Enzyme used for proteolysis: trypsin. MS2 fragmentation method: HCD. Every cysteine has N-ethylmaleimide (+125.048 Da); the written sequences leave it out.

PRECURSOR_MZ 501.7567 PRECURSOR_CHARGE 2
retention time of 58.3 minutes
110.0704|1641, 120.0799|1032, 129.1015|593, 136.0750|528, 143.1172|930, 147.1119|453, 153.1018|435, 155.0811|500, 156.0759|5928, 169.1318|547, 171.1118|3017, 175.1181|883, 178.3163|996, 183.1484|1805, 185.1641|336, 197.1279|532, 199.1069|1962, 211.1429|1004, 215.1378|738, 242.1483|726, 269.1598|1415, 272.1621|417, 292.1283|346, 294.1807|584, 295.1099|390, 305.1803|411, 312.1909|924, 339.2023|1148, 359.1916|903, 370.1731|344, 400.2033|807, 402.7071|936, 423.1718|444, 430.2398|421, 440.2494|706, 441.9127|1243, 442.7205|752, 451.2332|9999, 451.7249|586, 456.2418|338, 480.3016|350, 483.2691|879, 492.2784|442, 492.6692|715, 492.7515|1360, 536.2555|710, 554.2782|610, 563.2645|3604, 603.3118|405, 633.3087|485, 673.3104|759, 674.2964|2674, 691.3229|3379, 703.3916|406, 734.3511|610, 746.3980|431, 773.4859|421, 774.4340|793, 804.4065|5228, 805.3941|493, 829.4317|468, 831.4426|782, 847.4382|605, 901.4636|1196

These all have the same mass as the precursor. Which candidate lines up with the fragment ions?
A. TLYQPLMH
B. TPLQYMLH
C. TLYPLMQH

Choice B (TPLQYMLH).

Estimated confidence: very strong
Peak assignments:
156.0759: y1 +H
269.1598: y2 +L
400.2033: y3 +M
563.2645: y4 +Y
691.3229: y5 +Q
804.4065: y6 +L
402.7071: y6++
901.4636: y7 +P
451.2332: y7++
199.1069: b2 +TP
312.1909: b3 +L
440.2494: b4 +Q
603.3118: b5 +Y
734.3511: b6 +M
847.4382: b7 +L
674.2964: y5-NH3
442.7205: y7-NH3++
294.1807: b3-H2O
829.4317: b7-H2O
171.1118: a2
492.7515: precursor-H2O++
183.1484: int(PL-CO)
211.1429: int(PL)
242.1483: int(LQ)
292.1283: int(QY)
295.1099: int(YM)
339.2023: int(PLQ)
423.1718: int(QYM)
536.2555: int(LQYM)
633.3087: int(PLQYM)
110.0704: immonium H
136.0750: immonium Y